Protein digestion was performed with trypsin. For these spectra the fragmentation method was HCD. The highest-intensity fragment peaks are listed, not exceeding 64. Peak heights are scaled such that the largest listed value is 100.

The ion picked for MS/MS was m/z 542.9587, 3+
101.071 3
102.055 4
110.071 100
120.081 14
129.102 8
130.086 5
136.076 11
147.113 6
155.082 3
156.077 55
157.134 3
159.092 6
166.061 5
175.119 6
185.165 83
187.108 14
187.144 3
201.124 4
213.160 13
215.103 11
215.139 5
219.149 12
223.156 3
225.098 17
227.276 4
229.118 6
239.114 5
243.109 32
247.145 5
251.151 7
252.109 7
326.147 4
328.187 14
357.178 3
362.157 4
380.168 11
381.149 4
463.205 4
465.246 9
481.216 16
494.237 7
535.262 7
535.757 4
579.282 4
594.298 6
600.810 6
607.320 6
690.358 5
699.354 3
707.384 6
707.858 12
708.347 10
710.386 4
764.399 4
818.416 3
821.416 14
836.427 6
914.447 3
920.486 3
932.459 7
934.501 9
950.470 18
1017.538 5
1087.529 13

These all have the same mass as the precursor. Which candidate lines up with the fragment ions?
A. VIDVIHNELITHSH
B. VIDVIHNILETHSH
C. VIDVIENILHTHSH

Which one? A, VIDVIHNELITHSH.

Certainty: 99%
Interpreted peaks: 156.077: y(1)+; 243.109: y(2)+; 380.168: y(3)+; 481.216: y(4)+; 594.298: y(5)+; 707.384: y(6)+; 836.427: y(7)+; 950.470: y(8)+; 1087.529: y(9)+; 600.810: y(10)++; 707.858: y(12)++; 764.399: y(13)++; 213.160: b(2)+; 328.187: b(3)+; 920.486: b(8)+; 225.098: y(2)-H2O+; 362.157: y(3)-H2O+; 463.205: y(4)-H2O+; 818.416: y(7)-H2O+; 932.459: y(8)-H2O+; 535.262: y(9)-H2O++; 535.757: y(9)-NH3++; 185.165: a(2)+; 187.108: int(DV-CO); 187.144: int(IT-CO); 201.124: int(ID-CO); 215.103: int(DV); 215.139: int(IT); 223.156: int(IH-CO); 229.118: int(ID); 239.114: int(TH); 251.151: int(IH); 252.109: int(HN); 326.147: int(THS); 357.178: int(NEL); 381.149: int(HNE); 465.246: int(DVIH); 494.237: int(IHNE); 102.055: E immonium; 110.071: H immonium